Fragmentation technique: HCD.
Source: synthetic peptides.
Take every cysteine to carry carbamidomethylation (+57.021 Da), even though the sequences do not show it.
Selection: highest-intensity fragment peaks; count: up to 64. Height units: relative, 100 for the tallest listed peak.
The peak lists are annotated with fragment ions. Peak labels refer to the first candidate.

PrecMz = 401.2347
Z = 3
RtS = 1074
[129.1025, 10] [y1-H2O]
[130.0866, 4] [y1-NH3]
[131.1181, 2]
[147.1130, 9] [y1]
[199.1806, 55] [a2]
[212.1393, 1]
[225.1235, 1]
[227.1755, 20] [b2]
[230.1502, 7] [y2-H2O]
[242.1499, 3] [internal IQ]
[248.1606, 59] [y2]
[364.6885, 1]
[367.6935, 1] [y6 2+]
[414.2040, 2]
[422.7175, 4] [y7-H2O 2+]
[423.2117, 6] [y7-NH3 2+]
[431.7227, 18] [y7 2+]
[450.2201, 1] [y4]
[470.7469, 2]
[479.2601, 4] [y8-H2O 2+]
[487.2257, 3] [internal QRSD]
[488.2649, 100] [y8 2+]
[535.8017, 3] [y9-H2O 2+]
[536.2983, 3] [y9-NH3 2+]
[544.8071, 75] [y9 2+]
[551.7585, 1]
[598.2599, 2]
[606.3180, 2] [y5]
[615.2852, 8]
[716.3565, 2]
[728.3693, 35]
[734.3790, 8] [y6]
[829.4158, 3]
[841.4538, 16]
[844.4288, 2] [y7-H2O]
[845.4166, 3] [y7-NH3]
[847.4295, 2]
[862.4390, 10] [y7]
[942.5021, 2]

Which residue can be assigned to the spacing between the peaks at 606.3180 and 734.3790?
The match is glutamine (Q): gap 128.0610, residue mass 128.0586.

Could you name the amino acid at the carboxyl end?
K = lysine.

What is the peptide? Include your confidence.
ILIQQRSDTK
Match probability: 0.99